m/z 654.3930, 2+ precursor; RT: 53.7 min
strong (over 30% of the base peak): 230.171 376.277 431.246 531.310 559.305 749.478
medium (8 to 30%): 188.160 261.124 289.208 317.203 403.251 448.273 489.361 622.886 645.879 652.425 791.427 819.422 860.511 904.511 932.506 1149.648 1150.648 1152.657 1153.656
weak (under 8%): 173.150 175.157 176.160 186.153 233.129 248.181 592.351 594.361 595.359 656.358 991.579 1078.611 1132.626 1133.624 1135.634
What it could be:
#1 [TMT6plex]-SNQPYIK[TMT6plex] | very high
PTMs: a TMT 6/10/11-plex tag on the N-terminus and a TMT 6/10/11-plex tag on K7
Formula: C54[13C]8H100N12[15N]2O16
Theoretical neutral mass: 1306.7651 Da
Explained intensity: 76%
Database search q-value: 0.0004
Taxon: Mus musculus
Stretches of unproven order: none
Peak labels:
* 230.171 = intact tag
* 749.478 = y4
* 559.305 = b3
* 376.277 = y1
* 531.310 = a3
* 431.246 = b2
* 819.422 = b5
* 489.361 = y2
* 317.203 = b1
* 791.427 = a5
* 932.506 = b6
* 652.425 = y3
* 645.879 = p-NH3++
* 289.208 = a1
* 403.251 = a2
* 860.511 = y5-NH3
* 261.124 = int PY
* 904.511 = a6
* 656.358 = b4
* 991.579 = y6
* 233.129 = int PY-CO

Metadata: Taxonomy: Mus musculus. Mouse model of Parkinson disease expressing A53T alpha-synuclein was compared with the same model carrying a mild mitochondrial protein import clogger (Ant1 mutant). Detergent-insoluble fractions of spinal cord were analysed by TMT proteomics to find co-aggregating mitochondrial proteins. Experimental condition: material: spinal cord, Triton X-100 insoluble fraction; extract: 0.5% Triton X-100 insoluble fraction. Enzymatic digestion was performed using trypsin. Acquisition instrument: Orbitrap Fusion Lumos.